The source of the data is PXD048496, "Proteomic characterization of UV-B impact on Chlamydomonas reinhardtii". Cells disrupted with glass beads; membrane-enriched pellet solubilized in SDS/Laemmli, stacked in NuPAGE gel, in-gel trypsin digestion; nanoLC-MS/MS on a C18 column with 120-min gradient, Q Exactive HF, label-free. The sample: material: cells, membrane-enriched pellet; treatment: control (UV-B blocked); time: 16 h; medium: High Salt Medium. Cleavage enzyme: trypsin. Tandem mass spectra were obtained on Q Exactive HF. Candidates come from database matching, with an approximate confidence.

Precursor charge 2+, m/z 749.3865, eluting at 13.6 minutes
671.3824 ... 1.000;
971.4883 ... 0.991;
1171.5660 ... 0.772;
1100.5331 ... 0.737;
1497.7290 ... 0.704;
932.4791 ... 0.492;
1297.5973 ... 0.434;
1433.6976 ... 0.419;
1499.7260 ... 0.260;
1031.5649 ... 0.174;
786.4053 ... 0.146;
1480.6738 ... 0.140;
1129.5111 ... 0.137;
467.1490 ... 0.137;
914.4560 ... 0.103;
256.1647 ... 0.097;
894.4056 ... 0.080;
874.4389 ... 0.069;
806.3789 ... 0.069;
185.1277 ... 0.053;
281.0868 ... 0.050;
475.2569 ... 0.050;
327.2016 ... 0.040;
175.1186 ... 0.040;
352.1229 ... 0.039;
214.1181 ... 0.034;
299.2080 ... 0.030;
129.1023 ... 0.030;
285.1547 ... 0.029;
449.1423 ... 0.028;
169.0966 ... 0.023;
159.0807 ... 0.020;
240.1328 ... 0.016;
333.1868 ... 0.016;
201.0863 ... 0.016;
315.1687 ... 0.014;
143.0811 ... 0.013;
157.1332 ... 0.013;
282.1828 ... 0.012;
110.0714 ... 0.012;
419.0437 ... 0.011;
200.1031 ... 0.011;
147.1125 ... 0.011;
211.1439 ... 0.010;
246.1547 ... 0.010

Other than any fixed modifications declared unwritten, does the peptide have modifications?
Modifications to report: none.

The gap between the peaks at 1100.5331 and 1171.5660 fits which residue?
They sit 71.0329 apart, and that matches alanine (A) (residue mass 71.0371).

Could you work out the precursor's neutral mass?
A neutral mass of 1496.758 Da follows from (m/z − 1.00728) × 2.

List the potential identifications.
LAAAAEGQDPVAASAR
Match confidence: secure

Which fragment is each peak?
143.08 [internal-AA]; 157.13 [a2]; 175.12 [y1]; 185.13 [b2]; 201.09 [internal-AE]; 214.12 [internal-AAA]; 246.15 [y2]; 256.16 [b3]; 285.15 [internal-AAAA]; 299.21 [a4]; 327.20 [b4]; 333.19 [y3]; 475.26 [y5]; 671.38 [y7]; 786.41 [y8]; 971.49 [y10]; 1100.53 [y11]; 1171.57 [y12]

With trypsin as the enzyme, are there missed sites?
No site was missed.

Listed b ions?
b2, b3 and b4.

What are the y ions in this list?
y1, y2, y3, y5, y7, y8, y10, y11 and y12.